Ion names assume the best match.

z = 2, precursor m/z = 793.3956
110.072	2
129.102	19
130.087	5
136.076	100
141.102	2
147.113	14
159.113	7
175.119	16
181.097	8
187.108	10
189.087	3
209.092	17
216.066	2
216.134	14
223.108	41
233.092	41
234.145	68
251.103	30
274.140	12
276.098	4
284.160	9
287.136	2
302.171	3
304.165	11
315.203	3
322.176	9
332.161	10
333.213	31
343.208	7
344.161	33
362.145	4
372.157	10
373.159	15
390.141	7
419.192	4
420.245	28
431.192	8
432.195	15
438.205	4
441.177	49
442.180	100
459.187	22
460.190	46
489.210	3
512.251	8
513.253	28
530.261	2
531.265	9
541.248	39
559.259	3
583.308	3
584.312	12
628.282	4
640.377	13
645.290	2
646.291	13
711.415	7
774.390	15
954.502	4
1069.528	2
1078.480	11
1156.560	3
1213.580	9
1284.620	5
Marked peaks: 175.119 y1; 343.208 y3; 640.377 y6; 711.415 y7; 954.502 y9; 1069.528 y10; 1156.560 y11; 1213.580 y12; 1284.620 y13; 189.087 b2; 302.171 b3; 284.160 b3-H2O
Possible sequences:
#1 TSLAGSDNEAPVTPAR (prob. 90%)
Chemical formula: C65H108N20O26 | Monoisotopic mass: 1584.7744 Da | Precursor error: +1.4 ppm | Matched intensity: 8% | Cleavages seen: 10 of 15 | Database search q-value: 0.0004 | Organism: Spodoptera frugiperda | Observed mass: 1584.777 Da | Order not shown by the fragments: T1-S2, N8-E9, P11-T13, P14-A15

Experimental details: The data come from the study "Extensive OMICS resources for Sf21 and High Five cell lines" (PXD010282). Species listed for the study: Spodoptera frugiperda and Trichoplusia ni. Sample conditions: strain: Sf21; material: cells; extract: tryptic peptides, high pH reversed-phase prefractionated; method: MaxQuant Andromeda peak list, HCD FTMS. Protein digestion was performed with trypsin. Where isotope peaks gave a fragment's charge, it was converted to its singly charged m/z.